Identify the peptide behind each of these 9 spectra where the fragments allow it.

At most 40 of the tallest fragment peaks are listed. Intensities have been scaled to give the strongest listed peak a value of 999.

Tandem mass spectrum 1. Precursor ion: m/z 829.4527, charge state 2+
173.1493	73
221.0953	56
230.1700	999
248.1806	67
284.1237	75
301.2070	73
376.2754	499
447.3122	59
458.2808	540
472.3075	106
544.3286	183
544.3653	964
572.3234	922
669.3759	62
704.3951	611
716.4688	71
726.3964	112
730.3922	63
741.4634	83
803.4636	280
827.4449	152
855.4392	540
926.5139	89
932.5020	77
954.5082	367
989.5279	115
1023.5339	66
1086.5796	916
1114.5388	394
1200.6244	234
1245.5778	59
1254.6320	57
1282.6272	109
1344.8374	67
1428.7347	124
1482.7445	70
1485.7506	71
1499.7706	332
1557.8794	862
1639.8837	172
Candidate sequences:
  (+229.16)-K(+100.02)NPGEVC(+57.02)PAK(+229.16) - highly likely
Mass error: -0.1 ppm | Share of listed intensity explained: 78% | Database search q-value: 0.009 | Taxon: Staphylococcus aureus | Order not shown by the fragments: none
Ion assignments: 230.1700 is tag ion, 284.1237 is int. PGE, 376.2754 is y(1), 447.3122 is y(2), 458.2808 is b(1), 544.3286 is a(2), 544.3653 is y(3), 572.3234 is b(2), 669.3759 is b(3), 704.3951 is y(4), 726.3964 is b(4), 803.4636 is y(5), 827.4449 is a(5), 855.4392 is b(5), 926.5139 is a(6), 932.5020 is y(6), 954.5082 is b(6), 989.5279 is y(7), 1086.5796 is y(8), 1114.5388 is b(7), 1200.6244 is y(9), 1254.6320 is a(9), 1282.6272 is b(9)

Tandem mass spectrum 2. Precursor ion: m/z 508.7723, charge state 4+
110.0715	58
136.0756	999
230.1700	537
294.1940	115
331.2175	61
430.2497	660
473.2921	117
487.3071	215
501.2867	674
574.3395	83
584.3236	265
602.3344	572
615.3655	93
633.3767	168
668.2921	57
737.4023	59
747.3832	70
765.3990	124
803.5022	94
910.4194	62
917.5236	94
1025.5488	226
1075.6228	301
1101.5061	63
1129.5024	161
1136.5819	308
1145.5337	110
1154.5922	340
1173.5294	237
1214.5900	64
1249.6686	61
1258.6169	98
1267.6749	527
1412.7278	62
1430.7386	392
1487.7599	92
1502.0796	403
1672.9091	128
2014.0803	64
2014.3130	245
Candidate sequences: no confident match

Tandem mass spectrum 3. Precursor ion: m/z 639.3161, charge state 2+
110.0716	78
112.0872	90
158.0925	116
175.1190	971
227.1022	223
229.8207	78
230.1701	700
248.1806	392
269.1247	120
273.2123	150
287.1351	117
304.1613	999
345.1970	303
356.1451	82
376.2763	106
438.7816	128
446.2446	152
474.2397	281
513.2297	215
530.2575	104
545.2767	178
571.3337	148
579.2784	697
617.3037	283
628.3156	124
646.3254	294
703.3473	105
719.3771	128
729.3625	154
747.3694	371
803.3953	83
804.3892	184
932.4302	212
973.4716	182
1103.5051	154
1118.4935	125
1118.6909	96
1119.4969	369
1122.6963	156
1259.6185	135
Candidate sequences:
  (+229.16)-DEATTPEER via the M+1 peak - almost certain
Share of listed intensity explained: 63% | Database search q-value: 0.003 | Order not shown by the fragments: P6-E7
Ion assignments: 112.0872 is imm R-NH3, 158.0925 is y(1)-NH3, 175.1190 is y(1), 227.1022 is int. PE, 230.1701 is tag ion, 287.1351 is y(2)-NH3, 304.1613 is y(2), 345.1970 is b(1), 356.1451 is int. PEE, 446.2446 is a(2), 474.2397 is b(2), 513.2297 is y(4)-NH3, 530.2575 is y(4), 545.2767 is b(3), 628.3156 is b(4)-H2O, 646.3254 is b(4), 719.3771 is a(5), 729.3625 is b(5)-H2O, 747.3694 is b(5), 803.3953 is y(7), 932.4302 is y(8), 973.4716 is b(7)

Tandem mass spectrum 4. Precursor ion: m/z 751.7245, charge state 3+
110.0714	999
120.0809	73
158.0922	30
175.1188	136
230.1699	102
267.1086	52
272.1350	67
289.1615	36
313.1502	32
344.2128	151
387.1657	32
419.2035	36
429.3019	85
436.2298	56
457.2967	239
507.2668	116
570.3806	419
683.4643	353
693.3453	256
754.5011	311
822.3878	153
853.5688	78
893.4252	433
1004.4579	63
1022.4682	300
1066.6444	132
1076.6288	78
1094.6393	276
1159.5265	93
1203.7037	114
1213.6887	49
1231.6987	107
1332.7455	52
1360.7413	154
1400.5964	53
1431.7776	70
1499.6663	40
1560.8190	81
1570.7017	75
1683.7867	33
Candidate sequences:
  (+229.16)-NILIAVD(-18.01)GSHEAEWAFNR - more likely than not
  (+229.16)-NILIAVDGS(-18.01)HEAEWAFNR - less likely
Too few site-determining ions to place the modification firmly.
Taxon: Staphylococcus aureus
Ion assignments, taking the likeliest candidate: 110.0714 is imm H, 120.0809 is imm F, 158.0922 is y(1)-NH3, 175.1188 is y(1), 230.1699 is tag ion, 267.1086 is int. HE, 272.1350 is y(2)-NH3, 289.1615 is y(2), 344.2128 is b(1), 387.1657 is int. AEW, 419.2035 is y(3)-NH3, 429.3019 is a(2), 436.2298 is y(3), 457.2967 is b(2), 507.2668 is y(4), 570.3806 is b(3), 683.4643 is b(4), 693.3453 is y(5), 754.5011 is b(5), 822.3878 is y(6), 853.5688 is b(6), 893.4252 is y(7), 1004.4579 is y(8)-H2O, 1022.4682 is y(8), 1066.6444 is a(9), 1076.6288 is b(9)-H2O, 1094.6393 is b(9), 1159.5265 is y(9), 1203.7037 is a(10), 1213.6887 is b(10)-H2O, 1231.6987 is b(10), 1332.7455 is a(11), 1360.7413 is b(11), 1400.5964 is y(12), 1431.7776 is b(12), 1499.6663 is y(13), 1560.8190 is b(13), 1570.7017 is y(14), 1683.7867 is y(15)

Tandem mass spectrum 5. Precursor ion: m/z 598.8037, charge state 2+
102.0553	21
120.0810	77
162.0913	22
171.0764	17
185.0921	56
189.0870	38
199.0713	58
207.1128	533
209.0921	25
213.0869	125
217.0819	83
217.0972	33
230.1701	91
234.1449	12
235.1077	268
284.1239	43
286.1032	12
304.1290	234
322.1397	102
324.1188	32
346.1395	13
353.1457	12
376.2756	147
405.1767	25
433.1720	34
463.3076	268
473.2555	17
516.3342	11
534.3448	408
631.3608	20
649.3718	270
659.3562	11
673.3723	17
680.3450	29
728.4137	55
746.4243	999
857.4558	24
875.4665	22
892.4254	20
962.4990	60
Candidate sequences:
  SFSEPDASK(+229.16) - almost certain
Mass error: +0.4 ppm | Share of listed intensity explained: 94% | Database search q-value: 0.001 | Order not shown by the fragments: S1-F2
Ion assignments: 102.0553 is imm E, 120.0810 is imm F, 185.0921 is int. PD-CO, 189.0870 is int. SE-CO, 199.0713 is int. SE-H2O, 207.1128 is a(2), 213.0869 is int. PD, 217.0819 is int. SE, 217.0972 is b(2)-H2O, 230.1701 is tag ion, 235.1077 is b(2), 284.1239 is int. PDA, 304.1290 is b(3)-H2O, 322.1397 is b(3), 376.2756 is y(1), 433.1720 is b(4)-H2O, 463.3076 is y(2), 516.3342 is y(3)-H2O, 534.3448 is y(3), 631.3608 is y(4)-H2O, 649.3718 is y(4), 728.4137 is y(5)-H2O, 746.4243 is y(5), 857.4558 is y(6)-H2O, 875.4665 is y(6), 962.4990 is y(7)

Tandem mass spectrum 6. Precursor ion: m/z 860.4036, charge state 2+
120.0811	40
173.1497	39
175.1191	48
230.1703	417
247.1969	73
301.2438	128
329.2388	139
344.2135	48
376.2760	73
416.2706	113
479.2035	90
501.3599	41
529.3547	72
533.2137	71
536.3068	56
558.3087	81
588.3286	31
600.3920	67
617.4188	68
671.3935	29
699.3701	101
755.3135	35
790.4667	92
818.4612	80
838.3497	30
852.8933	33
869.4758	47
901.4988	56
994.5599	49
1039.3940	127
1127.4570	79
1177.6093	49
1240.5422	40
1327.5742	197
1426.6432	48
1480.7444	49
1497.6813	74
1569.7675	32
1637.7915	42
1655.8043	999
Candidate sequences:
  (+229.16)-VSIAW(+31.99)M(+15.99)FESC(+57.02)GR - highly likely
Mass error: -1.9 ppm | Share of listed intensity explained: 46% | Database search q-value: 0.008 | Taxon: Staphylococcus aureus | Order not shown by the fragments: F7-E8, S9-G11
Ion assignments: 120.0811 is imm F, 175.1191 is y(1), 230.1703 is tag ion, 301.2438 is a(1), 329.2388 is b(1), 416.2706 is b(2), 479.2035 is y(4), 501.3599 is a(3), 529.3547 is b(3), 600.3920 is b(4), 755.3135 is y(6), 790.4667 is a(5), 818.4612 is b(5), 838.3497 is y(7)-CH4SO, 901.4988 is b(6)-CH4SO, 1127.4570 is y(9)-CH4SO, 1177.6093 is b(8)-CH4SO, 1240.5422 is y(10)-CH4SO, 1327.5742 is y(11)-CH4SO

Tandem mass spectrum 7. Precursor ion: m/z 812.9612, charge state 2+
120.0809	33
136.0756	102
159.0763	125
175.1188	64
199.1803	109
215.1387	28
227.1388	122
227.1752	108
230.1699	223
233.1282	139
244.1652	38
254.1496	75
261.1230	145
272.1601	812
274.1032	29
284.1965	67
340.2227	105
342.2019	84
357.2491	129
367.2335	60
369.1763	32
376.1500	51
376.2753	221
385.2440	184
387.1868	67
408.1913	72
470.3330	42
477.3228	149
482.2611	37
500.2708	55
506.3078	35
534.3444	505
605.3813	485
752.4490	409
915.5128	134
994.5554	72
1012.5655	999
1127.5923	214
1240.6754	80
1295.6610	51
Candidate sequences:
  TGLLLDPYFAGTK(+229.16) - almost certain
Mass error: +0.2 ppm | Share of listed intensity explained: 90% | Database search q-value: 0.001 | Taxon: Staphylococcus aureus | Order not shown by the fragments: T1-G2
Ion assignments: 120.0809 is imm F, 136.0756 is imm Y, 159.0763 is b(2), 199.1803 is int. LL-CO, 227.1752 is int. LL, 230.1699 is tag ion, 233.1282 is int. PY-CO, 244.1652 is a(3), 254.1496 is b(3)-H2O, 261.1230 is int. PY, 272.1601 is b(3), 284.1965 is int. GLL, 342.2019 is int. LLD, 357.2491 is a(4), 367.2335 is b(4)-H2O, 376.1500 is int. DPY, 376.2753 is y(1), 385.2440 is b(4), 408.1913 is int. PYF, 477.3228 is y(2), 534.3444 is y(3), 605.3813 is y(4), 752.4490 is y(5), 915.5128 is y(6), 994.5554 is y(7)-H2O, 1012.5655 is y(7), 1127.5923 is y(8), 1240.6754 is y(9)

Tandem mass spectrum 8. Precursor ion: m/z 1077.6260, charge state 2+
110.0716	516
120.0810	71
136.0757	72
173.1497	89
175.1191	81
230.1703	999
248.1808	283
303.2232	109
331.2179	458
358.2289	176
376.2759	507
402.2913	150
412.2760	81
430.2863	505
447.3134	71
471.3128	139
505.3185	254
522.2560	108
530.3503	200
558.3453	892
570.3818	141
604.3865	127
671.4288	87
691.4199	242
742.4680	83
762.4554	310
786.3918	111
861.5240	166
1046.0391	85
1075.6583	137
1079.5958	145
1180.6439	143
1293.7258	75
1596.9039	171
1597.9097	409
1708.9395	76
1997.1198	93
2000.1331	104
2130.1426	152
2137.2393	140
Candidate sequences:
  (+229.16)-TVQPID(-18.01)VDTIVASVEK(+229.16) - about even
  (+229.16)-TVQPIDVD(-18.01)TIVASVEK(+229.16) - about even
Too few site-determining ions to place the modification firmly.
Ion assignments, taking the likeliest candidate: 230.1703 is tag ion, 303.2232 is a(1), 331.2179 is b(1), 376.2759 is y(1), 402.2913 is a(2), 412.2760 is b(2)-H2O, 430.2863 is b(2), 505.3185 is y(2), 522.2560 is int. PID(-18.01)VD, 530.3503 is a(3), 558.3453 is b(3), 604.3865 is y(3), 691.4199 is y(4), 762.4554 is y(5), 861.5240 is y(6), 1075.6583 is y(8), 1079.5958 is b(8), 1180.6439 is b(9), 1293.7258 is b(10), 1596.9039 is y(13)

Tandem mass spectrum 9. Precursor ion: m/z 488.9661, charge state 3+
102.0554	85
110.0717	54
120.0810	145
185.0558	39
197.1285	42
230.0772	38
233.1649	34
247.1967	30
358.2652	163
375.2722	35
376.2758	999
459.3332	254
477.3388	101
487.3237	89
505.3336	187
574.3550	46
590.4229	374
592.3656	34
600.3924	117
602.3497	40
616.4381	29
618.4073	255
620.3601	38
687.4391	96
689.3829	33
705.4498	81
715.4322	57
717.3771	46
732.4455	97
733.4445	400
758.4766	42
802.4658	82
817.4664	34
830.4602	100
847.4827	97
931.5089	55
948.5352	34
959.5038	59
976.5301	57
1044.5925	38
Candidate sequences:
  (+229.16)-KFIDNELK(+229.16) - more likely than not
  K(+229.16)FIDNELK(+229.16) - less likely
Too few site-determining ions to place the modification firmly.
Taxon: Staphylococcus aureus
Ion assignments, taking the likeliest candidate: 102.0554 is imm E, 120.0810 is imm F, 230.0772 is int. DN, 358.2652 is b(1), 376.2758 is y(1), 477.3388 is a(2), 487.3237 is b(2)-H2O, 505.3336 is b(2), 590.4229 is a(3), 600.3924 is y(3)-H2O, 705.4498 is a(4), 715.4322 is b(4)-H2O, 732.4455 is y(4), 733.4445 is b(4), 830.4602 is b(5)-NH3, 847.4827 is b(5), 948.5352 is a(6), 959.5038 is b(6)-NH3, 976.5301 is b(6)

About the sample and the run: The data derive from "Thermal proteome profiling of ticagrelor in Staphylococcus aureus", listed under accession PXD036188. Taxonomy: Staphylococcus aureus. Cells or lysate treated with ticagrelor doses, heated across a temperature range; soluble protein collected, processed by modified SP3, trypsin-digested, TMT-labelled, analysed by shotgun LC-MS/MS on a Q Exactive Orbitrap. Proteolysis was carried out with trypsin. Mass spectrometer: Q Exactive.